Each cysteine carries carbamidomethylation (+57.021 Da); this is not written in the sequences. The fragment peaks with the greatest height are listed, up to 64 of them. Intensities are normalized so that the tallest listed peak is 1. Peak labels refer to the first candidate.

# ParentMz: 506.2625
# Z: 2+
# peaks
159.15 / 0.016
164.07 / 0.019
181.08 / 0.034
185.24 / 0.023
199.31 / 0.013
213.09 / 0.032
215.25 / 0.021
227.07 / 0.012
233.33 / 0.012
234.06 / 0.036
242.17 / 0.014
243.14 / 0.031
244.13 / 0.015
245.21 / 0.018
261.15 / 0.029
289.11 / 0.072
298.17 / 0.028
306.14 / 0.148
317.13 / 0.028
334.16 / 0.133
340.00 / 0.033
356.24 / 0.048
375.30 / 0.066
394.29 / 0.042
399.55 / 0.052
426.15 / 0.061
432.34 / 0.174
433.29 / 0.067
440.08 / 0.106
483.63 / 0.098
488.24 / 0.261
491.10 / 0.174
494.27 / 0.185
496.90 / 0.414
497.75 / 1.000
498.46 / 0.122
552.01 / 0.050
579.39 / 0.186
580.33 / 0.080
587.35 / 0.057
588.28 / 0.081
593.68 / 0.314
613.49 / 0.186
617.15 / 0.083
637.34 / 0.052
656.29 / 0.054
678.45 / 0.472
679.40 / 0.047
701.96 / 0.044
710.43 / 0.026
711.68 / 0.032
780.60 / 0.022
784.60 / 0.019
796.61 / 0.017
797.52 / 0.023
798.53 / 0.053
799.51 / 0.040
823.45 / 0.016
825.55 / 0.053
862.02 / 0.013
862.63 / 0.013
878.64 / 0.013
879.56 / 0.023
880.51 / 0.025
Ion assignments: 181.08 y1 +R[+6.0201], 375.30 y3 +PP, 432.34 y4 +G, 579.39 y5 +M[+15.9949], 678.45 y6 +V, 825.55 y7 +F, 334.16 b2 +WF, 433.29 b3 +V, 580.33 b4 +M[+15.9949], 637.34 b5 +G, 261.15 y2-17, 306.14 a2, 497.75 precursor-18^2+, 679.40 y6 isotope
Suggested sequence: WFVM[+15.9949]GPPR[+6.0201] (0.99)
Theoretical neutral mass: 1010.5103 Da
Intensity explained: 44%
Taxon: Homo sapiens
Precursor neutral mass: 1010.510 Da

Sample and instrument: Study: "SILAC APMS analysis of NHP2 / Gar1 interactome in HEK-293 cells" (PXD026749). The sample under study is from Homo sapiens. Sample details: strain: HEK293 Flp-In T-REx; material: GFP-Trap immunoprecipitate from whole-cell extract; treatment: doxycycline induction of GFP-tagged bait; time: 3 h induction; extract: SDS-PAGE gel slices, in-gel trypsin digest; mixed silac conditions: parental control cells (light), GFP-NHP2 (medium), GFP-GAR1 (heavy). enzyme=trypsin. Instrument | LTQ Orbitrap Elite. MS2 resolution: low (0.5 m/z tolerance).